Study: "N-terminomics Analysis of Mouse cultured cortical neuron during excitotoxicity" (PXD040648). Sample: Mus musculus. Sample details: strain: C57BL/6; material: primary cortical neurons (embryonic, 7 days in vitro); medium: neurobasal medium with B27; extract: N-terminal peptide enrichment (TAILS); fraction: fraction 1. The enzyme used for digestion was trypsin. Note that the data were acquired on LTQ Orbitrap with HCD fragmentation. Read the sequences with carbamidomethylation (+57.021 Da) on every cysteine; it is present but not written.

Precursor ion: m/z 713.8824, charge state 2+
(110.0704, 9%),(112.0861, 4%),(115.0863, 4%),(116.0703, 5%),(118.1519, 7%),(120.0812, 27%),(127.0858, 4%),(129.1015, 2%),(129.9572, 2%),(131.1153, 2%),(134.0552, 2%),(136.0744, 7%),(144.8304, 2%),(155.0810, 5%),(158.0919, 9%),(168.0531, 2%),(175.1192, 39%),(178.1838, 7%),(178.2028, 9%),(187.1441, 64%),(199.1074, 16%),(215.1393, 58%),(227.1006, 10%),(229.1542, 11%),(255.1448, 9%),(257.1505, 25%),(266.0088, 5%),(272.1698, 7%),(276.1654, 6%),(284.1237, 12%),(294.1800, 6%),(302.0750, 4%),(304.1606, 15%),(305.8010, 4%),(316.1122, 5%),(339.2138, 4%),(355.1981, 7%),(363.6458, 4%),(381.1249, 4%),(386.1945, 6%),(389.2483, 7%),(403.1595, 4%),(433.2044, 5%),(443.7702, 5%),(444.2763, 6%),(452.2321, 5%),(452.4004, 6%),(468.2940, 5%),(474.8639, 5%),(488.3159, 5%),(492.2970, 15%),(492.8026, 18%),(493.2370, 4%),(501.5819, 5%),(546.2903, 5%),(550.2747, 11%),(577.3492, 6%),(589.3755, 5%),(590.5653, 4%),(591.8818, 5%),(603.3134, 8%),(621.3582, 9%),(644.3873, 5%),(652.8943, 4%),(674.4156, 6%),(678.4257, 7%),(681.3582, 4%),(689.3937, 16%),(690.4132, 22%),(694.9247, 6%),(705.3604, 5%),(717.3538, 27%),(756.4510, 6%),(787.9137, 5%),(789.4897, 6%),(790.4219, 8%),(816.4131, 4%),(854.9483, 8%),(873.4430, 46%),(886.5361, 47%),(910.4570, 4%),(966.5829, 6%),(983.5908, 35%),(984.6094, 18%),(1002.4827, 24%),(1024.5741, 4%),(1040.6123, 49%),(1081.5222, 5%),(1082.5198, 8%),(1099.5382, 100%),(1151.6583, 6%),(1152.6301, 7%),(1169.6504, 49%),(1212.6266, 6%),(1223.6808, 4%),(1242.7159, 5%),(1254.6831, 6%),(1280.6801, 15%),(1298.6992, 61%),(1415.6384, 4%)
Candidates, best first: {"TLIPEGVNGIEER": "very high, 99%"}
Mods: none | Chemical formula: C61H103N17O22 | Precursor mass error: +2.7 ppm | Matched intensity: 37% | Cleavages seen: 11 of 12 | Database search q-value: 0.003 | Cleavage: one end was not made by the enzyme | Residues whose order the peaks leave open: T1-L2
Matched peaks:
m/z 175.1192: y1 +R
m/z 304.1606: y2 +E
m/z 433.2044: y3 +E
m/z 546.2903: y4 +I
m/z 603.3134: y5 +G
m/z 717.3538: y6 +N
m/z 816.4131: y7 +V
m/z 873.4430: y8 +G
m/z 1002.4827: y9 +E
m/z 1099.5382: y10 +P
m/z 550.2747: y10²⁺
m/z 1212.6266: y11 +I
m/z 215.1393: b2 +TL
m/z 158.0919: y1-NH3
m/z 493.2370: y9-NH3²⁺
m/z 1081.5222: y10-H2O
m/z 1082.5198: y10-NH3
m/z 187.1441: a2
m/z 705.3604: precursor-NH3²⁺
m/z 284.1237: PEG internal
m/z 112.0861: Imm-R-NH3